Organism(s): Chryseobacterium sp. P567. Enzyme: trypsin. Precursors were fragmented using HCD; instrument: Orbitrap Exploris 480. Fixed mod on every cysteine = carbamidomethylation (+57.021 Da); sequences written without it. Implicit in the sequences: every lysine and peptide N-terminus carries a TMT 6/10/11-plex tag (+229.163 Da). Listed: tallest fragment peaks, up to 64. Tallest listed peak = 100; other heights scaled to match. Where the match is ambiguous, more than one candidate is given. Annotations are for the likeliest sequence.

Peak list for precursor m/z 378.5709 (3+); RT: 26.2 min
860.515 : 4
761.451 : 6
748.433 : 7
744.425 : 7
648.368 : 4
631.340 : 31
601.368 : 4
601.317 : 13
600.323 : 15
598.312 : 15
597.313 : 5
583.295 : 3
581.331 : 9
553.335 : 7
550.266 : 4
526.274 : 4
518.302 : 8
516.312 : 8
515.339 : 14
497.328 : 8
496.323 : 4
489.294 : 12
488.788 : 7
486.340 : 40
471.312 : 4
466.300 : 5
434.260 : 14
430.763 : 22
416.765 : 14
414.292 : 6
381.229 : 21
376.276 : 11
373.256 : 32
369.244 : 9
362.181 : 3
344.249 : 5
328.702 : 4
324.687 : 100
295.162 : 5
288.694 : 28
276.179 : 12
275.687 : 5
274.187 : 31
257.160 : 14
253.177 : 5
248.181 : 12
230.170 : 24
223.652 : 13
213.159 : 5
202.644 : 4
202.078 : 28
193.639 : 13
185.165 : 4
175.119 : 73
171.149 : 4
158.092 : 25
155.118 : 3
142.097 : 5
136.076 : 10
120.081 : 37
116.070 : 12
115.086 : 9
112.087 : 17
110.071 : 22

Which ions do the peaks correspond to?
b_3^2 = 324.687, y_1 = 175.119, y_4 = 486.340, imm F = 120.081, y_3 = 373.256, y_2 = 274.187, b_3-17 = 631.340, y_1-17 = 158.092, tag ion = 230.170, b_5^2 = 430.763, b_4^2 = 381.229, imm R-17 = 112.087, y_2-17 = 257.160, b_1^2 = 193.639, b_2-17 = 516.312, y_6 = 748.433, b_4-17 = 744.425, b_4 = 761.451, internal-LV = 213.159, b_5 = 860.515, y_5 = 601.368, internal-LV-28 = 185.165, b_3 = 648.368

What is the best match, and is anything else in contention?
RFDLVVR - 0.99

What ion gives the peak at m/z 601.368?
m/z 601.368 is identified as y_5, representing the last 5 residues (DLVVR), charge 1+.

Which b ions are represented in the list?
b1, b3, b4 and b5.

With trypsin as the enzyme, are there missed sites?
It contains 1, located after R1.

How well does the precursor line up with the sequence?
Taking 378.5713 as the calculated m/z, the error equals -1.0 ppm.